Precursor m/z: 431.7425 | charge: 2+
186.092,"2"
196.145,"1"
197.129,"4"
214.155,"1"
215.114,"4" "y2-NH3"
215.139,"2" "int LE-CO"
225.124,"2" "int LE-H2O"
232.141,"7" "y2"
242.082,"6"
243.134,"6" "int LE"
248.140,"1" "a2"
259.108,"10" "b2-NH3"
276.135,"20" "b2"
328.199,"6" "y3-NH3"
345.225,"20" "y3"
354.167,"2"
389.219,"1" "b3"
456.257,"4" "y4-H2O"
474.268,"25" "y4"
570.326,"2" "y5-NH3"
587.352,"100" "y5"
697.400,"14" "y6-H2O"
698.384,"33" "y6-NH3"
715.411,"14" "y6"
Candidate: FQLELGR [0.99]
Mods: none
Theoretical neutral mass: 861.4709 Da
Intensity explained: 94%
Backbone bonds with an ion: 5 of 6
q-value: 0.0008
Protein: Acetyl-CoA carboxylase (ACC1, Q00955)
Location: 1298-1304
Taxon: Saccharomyces cerevisiae
Measured neutral mass: 861.470 Da
Termini: one end was not made by the enzyme

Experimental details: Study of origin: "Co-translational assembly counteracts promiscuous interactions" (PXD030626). Derived from Saccharomyces cerevisiae. Sample details: material: affinity pull-down eluate. Digestion of the proteins employed trypsin. What were the spectra measured on? Orbitrap Fusion Lumos. Multiply charged fragments may be listed at their singly charged m/z, since the data were charge-deconvoluted.